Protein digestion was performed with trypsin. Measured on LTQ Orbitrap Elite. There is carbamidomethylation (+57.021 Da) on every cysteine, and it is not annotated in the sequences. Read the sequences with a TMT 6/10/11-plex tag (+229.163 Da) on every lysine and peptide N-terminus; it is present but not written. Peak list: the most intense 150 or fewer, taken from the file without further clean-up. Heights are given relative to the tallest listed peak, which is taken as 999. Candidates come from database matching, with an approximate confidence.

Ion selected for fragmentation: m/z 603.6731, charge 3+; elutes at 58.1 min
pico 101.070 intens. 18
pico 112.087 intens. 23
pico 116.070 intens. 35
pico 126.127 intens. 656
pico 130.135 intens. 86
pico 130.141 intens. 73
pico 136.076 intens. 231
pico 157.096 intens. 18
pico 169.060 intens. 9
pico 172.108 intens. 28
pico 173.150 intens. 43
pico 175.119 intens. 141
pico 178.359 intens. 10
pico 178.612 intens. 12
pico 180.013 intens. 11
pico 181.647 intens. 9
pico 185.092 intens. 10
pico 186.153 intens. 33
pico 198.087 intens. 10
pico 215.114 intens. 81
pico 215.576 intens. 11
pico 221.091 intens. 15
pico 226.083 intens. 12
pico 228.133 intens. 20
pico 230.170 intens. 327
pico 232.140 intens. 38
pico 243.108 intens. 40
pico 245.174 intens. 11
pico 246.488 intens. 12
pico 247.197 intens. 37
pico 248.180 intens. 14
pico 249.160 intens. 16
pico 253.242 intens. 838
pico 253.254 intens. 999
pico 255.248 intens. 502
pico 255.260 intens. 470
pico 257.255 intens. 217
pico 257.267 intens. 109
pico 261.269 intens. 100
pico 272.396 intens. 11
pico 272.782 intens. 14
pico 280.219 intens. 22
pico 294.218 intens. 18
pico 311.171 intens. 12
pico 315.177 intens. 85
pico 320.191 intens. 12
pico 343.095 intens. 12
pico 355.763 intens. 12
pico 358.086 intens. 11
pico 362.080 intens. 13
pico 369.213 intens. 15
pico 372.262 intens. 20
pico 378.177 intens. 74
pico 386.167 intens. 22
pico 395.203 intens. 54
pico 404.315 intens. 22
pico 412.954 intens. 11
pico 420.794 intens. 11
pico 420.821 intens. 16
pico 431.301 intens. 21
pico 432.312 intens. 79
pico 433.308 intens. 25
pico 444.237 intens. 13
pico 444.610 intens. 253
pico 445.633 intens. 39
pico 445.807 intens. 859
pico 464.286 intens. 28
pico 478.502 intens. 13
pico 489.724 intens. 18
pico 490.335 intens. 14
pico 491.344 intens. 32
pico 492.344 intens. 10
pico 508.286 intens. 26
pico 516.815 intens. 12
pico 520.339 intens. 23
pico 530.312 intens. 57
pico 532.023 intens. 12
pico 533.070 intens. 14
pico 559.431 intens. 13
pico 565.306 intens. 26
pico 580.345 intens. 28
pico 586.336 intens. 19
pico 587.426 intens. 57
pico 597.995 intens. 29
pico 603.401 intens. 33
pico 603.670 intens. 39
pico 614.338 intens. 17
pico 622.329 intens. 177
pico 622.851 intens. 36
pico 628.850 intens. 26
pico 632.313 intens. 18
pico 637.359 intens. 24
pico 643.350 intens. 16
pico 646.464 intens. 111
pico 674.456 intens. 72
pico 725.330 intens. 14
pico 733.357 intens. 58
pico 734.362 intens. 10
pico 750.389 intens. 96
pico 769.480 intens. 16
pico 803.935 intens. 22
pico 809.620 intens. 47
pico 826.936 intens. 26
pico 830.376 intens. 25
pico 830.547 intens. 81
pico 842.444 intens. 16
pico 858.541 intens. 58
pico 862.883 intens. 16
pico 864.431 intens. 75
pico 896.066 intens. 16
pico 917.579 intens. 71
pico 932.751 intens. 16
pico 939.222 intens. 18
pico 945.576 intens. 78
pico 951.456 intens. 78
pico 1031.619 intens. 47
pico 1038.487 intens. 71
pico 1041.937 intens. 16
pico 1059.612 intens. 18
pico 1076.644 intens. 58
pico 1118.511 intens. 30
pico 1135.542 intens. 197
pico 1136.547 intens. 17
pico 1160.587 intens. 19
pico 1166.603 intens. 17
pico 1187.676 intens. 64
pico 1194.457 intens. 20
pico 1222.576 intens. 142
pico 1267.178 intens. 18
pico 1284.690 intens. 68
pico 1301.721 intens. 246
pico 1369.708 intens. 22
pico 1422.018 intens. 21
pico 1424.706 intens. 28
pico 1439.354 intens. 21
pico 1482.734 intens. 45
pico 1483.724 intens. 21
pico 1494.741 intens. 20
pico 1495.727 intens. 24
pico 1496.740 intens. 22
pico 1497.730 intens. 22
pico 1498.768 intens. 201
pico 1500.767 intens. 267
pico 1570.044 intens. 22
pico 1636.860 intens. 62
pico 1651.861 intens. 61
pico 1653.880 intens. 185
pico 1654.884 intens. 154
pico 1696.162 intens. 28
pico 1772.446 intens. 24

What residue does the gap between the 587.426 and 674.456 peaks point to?
The match is serine (S): gap 87.030, residue mass 87.032.

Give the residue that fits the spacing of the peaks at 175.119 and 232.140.
Gap of 57.021 observed, consistent with residue mass 57.021 for glycine (G).

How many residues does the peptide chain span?
Length: 13 residues.

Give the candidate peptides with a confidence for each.
KSPSSNQGGLYGR - 0.99

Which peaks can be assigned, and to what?
* 175.12 = y1+
* 232.14 = y2+
* 395.20 = y3+
* 508.29 = y4+
* 565.31 = y5+
* 622.33 = y6+
* 750.39 = y7+
* 864.43 = y8+
* 951.46 = y9+
* 1038.49 = y10+
* 1135.54 = y11+
* 1222.58 = y12+
* 587.43 = b1+
* 294.22 = b1++
* 674.46 = b2+
* 858.54 = b4+
* 945.58 = b5+
* 1059.61 = b6+
* 530.31 = b6++
* 1187.68 = b7+
* 622.85 = b8++
* 1301.72 = b9+
* 215.11 = y2-NH3+
* 378.18 = y3-NH3+
* 733.36 = y7-NH3+
* 1118.51 = y11-NH3+
* 464.29 = b5-H2O++
* 614.34 = b8-NH3++
* 1284.69 = b9-NH3+
* 559.43 = a1+
* 646.46 = a2+
* 830.55 = a4+
* 917.58 = a5+
* 1031.62 = a6+
* 598.00 = parent-NH3+++
* 603.67 = parent+++
* 228.13 = internal-GGL
* 243.11 = internal-QGG
* 386.17 = internal-PSSN
* 101.07 = imm. Q
* 112.09 = imm. R-NH3
* 136.08 = imm. Y
* 230.17 = whole tag
* 126.13 = reporter
* 130.14 = reporter
* 130.14 = reporter
* 734.36 = y7-NH3+ isotope
* 1136.55 = y11+ isotope